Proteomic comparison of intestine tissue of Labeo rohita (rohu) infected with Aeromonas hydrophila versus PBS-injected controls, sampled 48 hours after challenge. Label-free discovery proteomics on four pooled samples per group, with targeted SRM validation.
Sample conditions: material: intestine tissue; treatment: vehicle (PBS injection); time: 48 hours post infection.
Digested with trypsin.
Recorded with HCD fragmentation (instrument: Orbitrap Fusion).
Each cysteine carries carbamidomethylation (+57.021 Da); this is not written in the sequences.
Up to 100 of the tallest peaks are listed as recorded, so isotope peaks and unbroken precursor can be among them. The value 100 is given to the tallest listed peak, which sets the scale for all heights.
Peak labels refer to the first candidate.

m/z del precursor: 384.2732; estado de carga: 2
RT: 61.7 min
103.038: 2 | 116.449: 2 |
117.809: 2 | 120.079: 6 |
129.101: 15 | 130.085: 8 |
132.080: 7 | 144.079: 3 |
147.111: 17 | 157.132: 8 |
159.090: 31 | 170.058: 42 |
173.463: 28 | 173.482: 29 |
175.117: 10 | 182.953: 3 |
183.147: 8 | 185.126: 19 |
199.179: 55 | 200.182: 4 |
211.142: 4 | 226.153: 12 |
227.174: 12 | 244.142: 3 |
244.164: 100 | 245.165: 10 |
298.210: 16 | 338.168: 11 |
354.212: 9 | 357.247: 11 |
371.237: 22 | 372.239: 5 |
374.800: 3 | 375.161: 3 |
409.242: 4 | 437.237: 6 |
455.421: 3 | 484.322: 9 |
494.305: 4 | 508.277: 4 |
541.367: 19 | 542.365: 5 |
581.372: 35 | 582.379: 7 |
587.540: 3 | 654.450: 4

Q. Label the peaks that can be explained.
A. 147.111 -> y1, 244.164 -> y2, 357.247 -> y3, 541.367 -> y5, 654.450 -> y6, 227.174 -> b2, 298.210 -> b3, 129.101 -> y1-18, 130.085 -> y1-17, 226.153 -> y2-18, 199.179 -> a2, 157.132 -> int(IA-28), 183.147 -> int(LP-28), 185.126 -> int(IA), 211.142 -> int(LP), 200.182 -> a2 M+1, 245.165 -> y2 M+1

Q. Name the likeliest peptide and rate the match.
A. {"LIALLPK": 0.99}

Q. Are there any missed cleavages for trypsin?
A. None present.

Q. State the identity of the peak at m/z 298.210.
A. It is b3 at m/z 298.210: the first 3 residues (LIA), charge 1+.

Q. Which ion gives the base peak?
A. The peak at m/z 244.164 is y2: the last 2 residues (PK), charge 1+.